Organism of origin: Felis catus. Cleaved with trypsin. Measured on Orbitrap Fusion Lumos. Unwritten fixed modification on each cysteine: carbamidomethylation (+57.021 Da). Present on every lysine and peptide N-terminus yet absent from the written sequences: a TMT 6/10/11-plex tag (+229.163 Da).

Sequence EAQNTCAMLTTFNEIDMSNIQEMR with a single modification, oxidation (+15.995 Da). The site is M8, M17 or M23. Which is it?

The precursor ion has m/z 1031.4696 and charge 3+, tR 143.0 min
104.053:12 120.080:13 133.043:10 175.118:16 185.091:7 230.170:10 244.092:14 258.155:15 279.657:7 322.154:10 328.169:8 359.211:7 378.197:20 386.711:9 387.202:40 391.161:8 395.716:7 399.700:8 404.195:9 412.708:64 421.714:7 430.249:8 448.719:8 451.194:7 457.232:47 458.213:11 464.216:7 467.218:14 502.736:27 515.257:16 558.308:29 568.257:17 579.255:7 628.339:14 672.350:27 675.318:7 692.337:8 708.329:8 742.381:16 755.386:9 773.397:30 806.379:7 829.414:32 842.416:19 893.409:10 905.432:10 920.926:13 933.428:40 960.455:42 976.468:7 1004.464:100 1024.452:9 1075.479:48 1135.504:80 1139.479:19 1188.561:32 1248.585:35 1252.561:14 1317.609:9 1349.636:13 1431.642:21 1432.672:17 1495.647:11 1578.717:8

Take y2 at 322.154, y5 at 692.337 and y7 at 893.409: this evidence fits M23 and not M17. Take b8 at 1135.504, y9 at 1139.479 and b9 at 1248.585: this evidence fits M23 and not M8. The modification is located at M23, i.e. EAQNTCAMLTTFNEIDMSNIQEM(+15.99)R.

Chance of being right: 99%
Peak labels: y1 at 175.118; y2 at 322.154; y3 at 451.194; y4 at 579.255; y5 at 692.337; y6 at 806.379; y7 at 893.409; y8 at 1024.452; y9 at 1139.479; y10 at 1252.561; y12 at 1495.647; b1 at 359.211; b2 at 430.249; b3 at 558.308; b4 at 672.350; b5 at 773.397; b6 at 933.428; b7 at 1004.464; b8 at 1135.504; b9 at 1248.585; b10 at 1349.636; y2-64 at 258.155; y4-64 at 515.257; y5-64 at 628.339; y6-64 at 742.381; y7-64 at 829.414; y8-64 at 960.455; y9-64 at 1075.479; y10-64 at 1188.561; y11-64 at 1317.609; y12-64 at 1431.642; y13-64 at 1578.717; b5-18 at 755.386; b11-18 at 1432.672; a6 at 905.432; a7 at 976.468; int. NE at 244.092; int. FNE at 391.161; int. TTFN at 464.216; immonium M at 104.053; immonium F at 120.080; immonium C(cam) at 133.043; intact tag at 230.170